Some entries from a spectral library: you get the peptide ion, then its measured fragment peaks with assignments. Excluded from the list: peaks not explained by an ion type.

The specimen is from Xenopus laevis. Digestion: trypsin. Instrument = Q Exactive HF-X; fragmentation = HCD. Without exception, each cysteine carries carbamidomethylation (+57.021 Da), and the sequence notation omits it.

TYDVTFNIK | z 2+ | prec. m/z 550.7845
<pre>
120.081 / 21 "F immonium"
129.102 / 30 "y1-H2O"
130.086 / 6 "y1-NH3"
136.075 / 28 "Y immonium"
147.113 / 12 "y1"
187.107 / 3 "int DV-CO"
215.102 / 4 "int DV"
237.123 / 100 "a2"
260.196 / 6 "y2"
262.118 / 5 "int FN"
265.117 / 12 "b2"
279.096 / 4 "int YD"
298.139 / 6 "int DVT-H2O"
316.149 / 6 "int DVT"
357.212 / 4 "y3-NH3"
363.166 / 8 "int TFN"
374.239 / 11 "y3"
380.143 / 10 "b3"
521.307 / 7 "y4"
622.354 / 12 "y5"
721.422 / 7 "y6"
836.450 / 26 "y7"
</pre>
P(correct): 99%